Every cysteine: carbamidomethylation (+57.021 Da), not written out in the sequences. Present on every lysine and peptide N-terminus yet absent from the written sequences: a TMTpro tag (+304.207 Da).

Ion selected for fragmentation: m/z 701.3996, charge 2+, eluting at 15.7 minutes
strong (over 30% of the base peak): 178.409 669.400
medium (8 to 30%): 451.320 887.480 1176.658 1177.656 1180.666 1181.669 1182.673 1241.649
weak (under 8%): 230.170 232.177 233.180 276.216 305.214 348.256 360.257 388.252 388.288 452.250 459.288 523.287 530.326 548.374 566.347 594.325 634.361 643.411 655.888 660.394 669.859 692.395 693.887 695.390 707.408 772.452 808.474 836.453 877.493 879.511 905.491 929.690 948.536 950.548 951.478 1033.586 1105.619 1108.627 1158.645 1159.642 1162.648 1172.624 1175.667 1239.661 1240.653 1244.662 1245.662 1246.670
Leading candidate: M[Oxidation]AALEDK, very high
Modified residues: oxidation on M1
Theoretical neutral mass: 1400.7830 Da
Backbone bonds with an ion: 6 of 6
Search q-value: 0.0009
Protein: Liprin-alpha-1 (PPFIA1, Q13136)
Order taken from the database: none
What each peak is:
mz,ion
451.320,y_1
566.347,y_2
695.390,y_3
808.474,y_4
879.511,y_5
950.548,y_6
452.250,b_1
523.287,b_2
594.325,b_3
707.408,b_4
836.453,b_5
951.478,b_6
459.288,b_2-CH4SO
530.326,b_3-CH4SO
643.411,b_4-CH4SO
772.452,b_5-CH4SO
887.480,b_6-CH4SO
669.400,prec-CH4SO++
692.395,prec-H2O++
305.214,whole tag

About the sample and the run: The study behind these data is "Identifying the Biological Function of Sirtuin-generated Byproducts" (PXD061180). The specimen is from Homo sapiens. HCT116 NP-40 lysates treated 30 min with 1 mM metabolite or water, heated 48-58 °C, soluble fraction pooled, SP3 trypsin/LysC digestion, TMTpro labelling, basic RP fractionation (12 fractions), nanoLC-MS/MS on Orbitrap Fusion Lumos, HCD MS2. Sample details: strain: HCT116; material: cell lysate; extract: soluble fraction after 48-58 °C heat gradient; multiplexed treatments: water control, O-acetyl-ADP-ribose, ADP-ribose, nicotinamide, NAD, AMP (1 mM each). Peptides were generated by digestion with trypsin. Fragment spectra were generated by HCD and measured on Orbitrap Fusion Lumos.